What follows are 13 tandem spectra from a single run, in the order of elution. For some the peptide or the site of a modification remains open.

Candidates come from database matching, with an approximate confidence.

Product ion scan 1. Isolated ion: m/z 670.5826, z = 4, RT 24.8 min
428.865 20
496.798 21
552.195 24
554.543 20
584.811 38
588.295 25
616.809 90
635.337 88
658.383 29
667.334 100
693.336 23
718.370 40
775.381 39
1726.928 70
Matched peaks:
  584.811 y11-CH4SO++
  588.295 y10++
  616.809 y11++
  635.337 y12-CH4SO++
  658.383 b6
  667.334 y12++
  775.381 y7
Proposed peptide: KLDSTITNGSNNTTGPM[Oxidation]RPIESSSR
Match probability: 0.50
Other possibilities: KLDSTITNGSNNTTGP[Oxidation]MRPIESSSR, 0.05; KLDSTITNGSNNTTGPMRP[Oxidation]IESSSR, 0.05
The peaks do not settle the modification site.

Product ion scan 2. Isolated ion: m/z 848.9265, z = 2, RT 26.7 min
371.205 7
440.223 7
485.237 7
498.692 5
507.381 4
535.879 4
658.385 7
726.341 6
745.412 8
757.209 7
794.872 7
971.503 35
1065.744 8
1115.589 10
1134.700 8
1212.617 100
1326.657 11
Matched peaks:
  485.237 b5
  658.385 y6
  726.341 b8
  745.412 y7
  971.503 y9
  1212.617 y12
  1326.657 y13
Proposed peptide: PTATNPGSPESPVEVSK
Match probability: 0.90
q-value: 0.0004
Stretches of unproven order: P1-T4, P6-S8, P9-E10, P12-K17

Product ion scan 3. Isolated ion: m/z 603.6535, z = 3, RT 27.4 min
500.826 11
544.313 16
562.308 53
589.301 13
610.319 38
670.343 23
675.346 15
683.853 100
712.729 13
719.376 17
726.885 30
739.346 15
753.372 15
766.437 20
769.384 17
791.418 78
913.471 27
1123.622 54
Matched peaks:
  562.308 y9++
  670.343 y11++
  726.885 y12++
  791.418 y13++
  913.471 y7
  1123.622 y9
Proposed peptide: NLELSEPIKQH[Oxidation]VEEK
Match probability: 0.20
Other possibilities: NLELSEP[Oxidation]IKQHVEEK, 0.10
The peaks do not settle the modification site.

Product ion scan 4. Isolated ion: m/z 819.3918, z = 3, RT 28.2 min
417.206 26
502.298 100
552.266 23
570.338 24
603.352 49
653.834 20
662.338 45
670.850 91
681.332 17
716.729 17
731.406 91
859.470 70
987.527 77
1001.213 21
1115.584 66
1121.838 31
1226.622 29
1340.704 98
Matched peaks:
  417.206 b4
  502.298 y4
  603.352 y5
  662.338 y11-NH3++
  670.850 y11++
  731.406 y6
  859.470 y7
  987.527 y8
  1115.584 y9
  1226.622 y10-NH3
  1340.704 y11
Proposed peptide: STDLYTSSSSSPQQQQQTP[Oxidation]TIR
Match probability: 0.35

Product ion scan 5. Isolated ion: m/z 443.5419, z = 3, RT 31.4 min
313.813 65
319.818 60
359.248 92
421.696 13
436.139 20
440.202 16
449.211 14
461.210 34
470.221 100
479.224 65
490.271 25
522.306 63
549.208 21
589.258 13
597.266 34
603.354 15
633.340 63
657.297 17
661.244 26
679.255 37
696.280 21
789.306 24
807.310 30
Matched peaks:
  319.818 y8+++
  421.696 y7-H2O++
  436.139 int PAD[Cation:Al]Q
  470.221 y8-H2O++
  479.224 y8++
  522.306 y4
  633.340 y5-NH3
  661.244 b6-H2O
  679.255 b6
  789.306 b7-H2O
  807.310 b7
Proposed peptide: EEIPADQYALR with an aluminium ion in place of three protons (+23.958 Da); the site is not settled
Match probability: 0.40

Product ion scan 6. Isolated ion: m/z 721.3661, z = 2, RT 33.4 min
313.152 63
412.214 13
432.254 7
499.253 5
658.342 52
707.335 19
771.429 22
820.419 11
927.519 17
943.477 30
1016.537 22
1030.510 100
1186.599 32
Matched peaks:
  313.152 b4
  499.253 b6
  658.342 y6
  771.429 y7
  943.477 y9
  1030.510 y10
  1186.599 y12
Proposed peptide: [Acetyl]-AAAGVSGDLPESTPK
Match probability: 0.90
Stretches of unproven order: A1-A3, G7-D8, P10-K15

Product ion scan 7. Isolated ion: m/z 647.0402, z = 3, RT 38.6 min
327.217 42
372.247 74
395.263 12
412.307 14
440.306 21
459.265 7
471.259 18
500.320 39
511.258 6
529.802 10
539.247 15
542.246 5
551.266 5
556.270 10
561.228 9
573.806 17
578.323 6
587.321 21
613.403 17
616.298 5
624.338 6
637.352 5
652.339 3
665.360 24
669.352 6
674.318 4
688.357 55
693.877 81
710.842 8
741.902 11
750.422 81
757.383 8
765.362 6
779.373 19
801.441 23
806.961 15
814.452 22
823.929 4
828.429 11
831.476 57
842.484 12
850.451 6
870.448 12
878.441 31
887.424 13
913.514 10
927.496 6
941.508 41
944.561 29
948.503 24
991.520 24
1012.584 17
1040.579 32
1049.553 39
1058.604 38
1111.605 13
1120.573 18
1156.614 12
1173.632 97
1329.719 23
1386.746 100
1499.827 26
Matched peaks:
  500.320 y5
  529.802 y9++
  578.323 y10-H2O++
  587.321 y10++
  613.403 y6
  665.360 y12++
  693.877 y13++
  741.902 y14-NH3++
  750.422 y14++
  806.961 y15++
  814.452 y7-NH3
  831.476 y7
  842.484 y16++
  913.514 y18++
  944.561 y8
  1058.604 y9
  1156.614 y10-NH3
  1173.632 y10
  1329.719 y12
  1386.746 y13
  1499.827 y14
Proposed peptide: LAAAILGGVDNIW[Dioxidation]IKPGAK
Match probability: 0.90
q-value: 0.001
Stretches of unproven order: G8-V9, K15-K19

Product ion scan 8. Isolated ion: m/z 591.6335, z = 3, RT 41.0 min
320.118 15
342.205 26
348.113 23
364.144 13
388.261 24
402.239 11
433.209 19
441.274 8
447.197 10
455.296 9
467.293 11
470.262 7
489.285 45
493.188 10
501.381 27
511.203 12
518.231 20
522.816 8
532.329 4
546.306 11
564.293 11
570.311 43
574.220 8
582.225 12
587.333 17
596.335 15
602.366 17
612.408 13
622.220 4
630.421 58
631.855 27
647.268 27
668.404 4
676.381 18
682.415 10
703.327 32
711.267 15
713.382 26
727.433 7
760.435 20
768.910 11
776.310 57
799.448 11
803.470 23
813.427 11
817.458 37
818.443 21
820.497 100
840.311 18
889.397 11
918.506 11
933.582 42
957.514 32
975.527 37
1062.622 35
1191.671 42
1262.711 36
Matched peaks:
  402.239 y6-NH3++
  433.209 int ELW[Trp->Kynurenin]
  467.293 y7++
  501.381 y4
  582.225 b5
  587.333 y9-H2O++
  596.335 y9++
  612.408 y5-H2O
  630.421 y5
  631.855 y10++
  647.268 b6-CH4SO
  711.267 b6
  713.382 y11++
  768.910 y12-H2O++
  776.310 b7-CH4SO
  803.470 y6-NH3
  813.427 y13++
  820.497 y6
  840.311 b7
  889.397 b8-CH4SO
  933.582 y7
  1062.622 y8
  1191.671 y9
  1262.711 y10
Proposed peptide: M[Oxidation]AEYAEELW[Trp->Kynurenin]ELLKK
Match probability: 0.90
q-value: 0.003
Stretches of unproven order: A2-E3, L11-K14

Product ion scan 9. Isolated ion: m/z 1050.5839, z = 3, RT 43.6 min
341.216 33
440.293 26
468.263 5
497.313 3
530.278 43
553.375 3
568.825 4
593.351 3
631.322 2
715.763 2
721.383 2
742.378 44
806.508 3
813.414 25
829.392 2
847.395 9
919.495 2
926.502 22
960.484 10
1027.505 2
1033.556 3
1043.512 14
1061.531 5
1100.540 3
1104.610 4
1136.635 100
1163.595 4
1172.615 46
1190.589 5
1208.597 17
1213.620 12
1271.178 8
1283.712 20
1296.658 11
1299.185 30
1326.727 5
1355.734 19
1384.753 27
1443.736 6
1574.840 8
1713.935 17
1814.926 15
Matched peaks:
  341.216 b3
  440.293 b4
  468.263 int PGQK[Carbamidomethyl]
  553.375 b5
  568.825 y11++
  631.322 int PGQK[Carbamidomethyl]Y
  742.378 y7
  806.508 b8
  813.414 y8
  926.502 y9
  1136.635 y11
  1163.595 y21-H2O++
  1172.615 y21++
  1213.620 y22-NH3++
  1283.712 y12
  1299.185 y24++
  1355.734 y25++
  1384.753 y13
  1713.935 y16
Proposed peptide: NILVIGPVPGQK[Carbamidomethyl]YSEITFPILAPDPATNK
Match probability: 0.35

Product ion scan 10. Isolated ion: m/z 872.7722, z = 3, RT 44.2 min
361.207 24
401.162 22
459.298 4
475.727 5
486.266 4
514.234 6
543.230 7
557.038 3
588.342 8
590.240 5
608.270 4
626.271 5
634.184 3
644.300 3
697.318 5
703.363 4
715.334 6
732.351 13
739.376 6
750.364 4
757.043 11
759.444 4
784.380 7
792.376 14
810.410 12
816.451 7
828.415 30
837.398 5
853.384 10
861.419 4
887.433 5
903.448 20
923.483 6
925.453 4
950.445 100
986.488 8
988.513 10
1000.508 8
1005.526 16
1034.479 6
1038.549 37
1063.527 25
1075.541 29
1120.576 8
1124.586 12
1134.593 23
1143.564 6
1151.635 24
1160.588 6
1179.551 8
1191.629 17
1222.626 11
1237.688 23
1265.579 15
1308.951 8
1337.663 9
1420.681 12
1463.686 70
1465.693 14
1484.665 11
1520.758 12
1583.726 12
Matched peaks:
  732.351 b14++
  923.483 b9
  925.453 y14++
  1034.479 b18++
  1124.586 b11
  1222.626 y20++
  1463.686 b14
Proposed peptide: GDLPIGVDRNSVDTWVYRNLFR and an aluminium ion in place of three protons (+23.958 Da), position not fixed by the fragments
Match probability: 0.40

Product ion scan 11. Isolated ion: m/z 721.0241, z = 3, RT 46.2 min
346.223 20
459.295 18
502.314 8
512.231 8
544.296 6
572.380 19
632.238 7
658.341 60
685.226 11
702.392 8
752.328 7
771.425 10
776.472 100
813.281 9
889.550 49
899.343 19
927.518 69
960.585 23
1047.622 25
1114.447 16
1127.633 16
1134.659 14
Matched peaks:
  459.295 y4
  544.296 b5
  572.380 y5
  752.328 b7
  776.472 y7
  889.550 y8
  899.343 b8
  960.585 y9
  1047.622 y10
  1114.447 b10
  1134.659 y11
Proposed peptide: TISIEC[Trioxidation]GM[Oxidation]QSSALGFLLAQK
Match probability: 0.85
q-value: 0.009
Stretches of unproven order: T1-E5, C6-G7, G14-F15, L17-K20

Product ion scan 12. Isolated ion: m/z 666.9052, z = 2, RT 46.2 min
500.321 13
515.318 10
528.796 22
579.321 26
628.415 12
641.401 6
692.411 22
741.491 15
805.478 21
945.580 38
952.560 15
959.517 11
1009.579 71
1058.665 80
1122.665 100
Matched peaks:
  515.318 y5-CH4SO
  579.321 y5
  641.401 b6
  692.411 y6
  741.491 y7-CH4SO
  945.580 y9-CH4SO
  952.560 y8
  1009.579 y9
  1058.665 y10-CH4SO
  1122.665 y10
Proposed peptide: PILGFLIAM[Oxidation]TLK
Match probability: 0.99
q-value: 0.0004
Stretches of unproven order: P1-I2, F5-L6, A8-K12

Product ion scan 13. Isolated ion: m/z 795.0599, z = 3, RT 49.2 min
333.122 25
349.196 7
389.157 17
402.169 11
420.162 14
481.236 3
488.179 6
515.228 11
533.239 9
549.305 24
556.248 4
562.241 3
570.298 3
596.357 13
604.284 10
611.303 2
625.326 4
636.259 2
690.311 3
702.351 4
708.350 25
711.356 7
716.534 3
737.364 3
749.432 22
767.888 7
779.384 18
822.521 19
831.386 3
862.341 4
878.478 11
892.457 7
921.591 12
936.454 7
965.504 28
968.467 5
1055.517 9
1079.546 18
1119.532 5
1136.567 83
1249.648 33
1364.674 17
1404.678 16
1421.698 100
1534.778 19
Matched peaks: -
Proposed peptide: unassigned

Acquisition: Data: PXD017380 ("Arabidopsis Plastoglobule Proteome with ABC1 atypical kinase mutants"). Sample from Arabidopsis thaliana. Sample details: strain: Col-0; time: 2.5 weeks growth; medium: soil, 16 hour photoperiod. Digestion of the proteins employed trypsin. The data come from Q Exactive.